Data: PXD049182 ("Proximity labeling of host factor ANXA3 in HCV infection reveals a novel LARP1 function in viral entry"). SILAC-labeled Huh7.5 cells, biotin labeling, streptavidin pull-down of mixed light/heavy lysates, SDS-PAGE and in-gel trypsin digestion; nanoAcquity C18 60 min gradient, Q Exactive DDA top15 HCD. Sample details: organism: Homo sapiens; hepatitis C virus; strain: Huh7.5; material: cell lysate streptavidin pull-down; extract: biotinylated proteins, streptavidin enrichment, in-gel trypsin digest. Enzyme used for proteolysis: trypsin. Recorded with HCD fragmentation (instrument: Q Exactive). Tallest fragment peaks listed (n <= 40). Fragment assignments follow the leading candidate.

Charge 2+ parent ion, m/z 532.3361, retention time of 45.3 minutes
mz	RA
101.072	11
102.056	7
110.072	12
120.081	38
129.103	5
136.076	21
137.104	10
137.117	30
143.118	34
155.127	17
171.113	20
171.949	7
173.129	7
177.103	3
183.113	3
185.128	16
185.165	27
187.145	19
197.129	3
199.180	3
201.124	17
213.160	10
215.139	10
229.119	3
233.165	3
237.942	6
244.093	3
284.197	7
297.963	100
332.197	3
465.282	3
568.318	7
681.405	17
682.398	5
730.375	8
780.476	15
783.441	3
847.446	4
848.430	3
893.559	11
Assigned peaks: 155.127 = y1+, 568.318 = y5+, 681.405 = y6+, 780.476 = y7+, 893.559 = y8+, 171.113 = b2+, 284.197 = b3+, 137.117 = y1-H2O+, 332.197 = y6-H2O++, 143.118 = a2+, 102.056 = Imm-E
Rank 1: AVIVLNEGIK[Label:13C(6)15N(2)]
Assignment confidence: firm
Modified residues: a heavy SILAC label on K10
Chemical formula: C42[13C]6H86N10[15N]2O14
Monoisotopic mass: 1062.6528 Da
Precursor mass error: +4.5 ppm
Explained intensity: 32%
Bond coverage: 5 of 9
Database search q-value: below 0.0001
Neutral mass: 1062.658 Da
Residues whose order the peaks leave open: A1-V2, N6-I9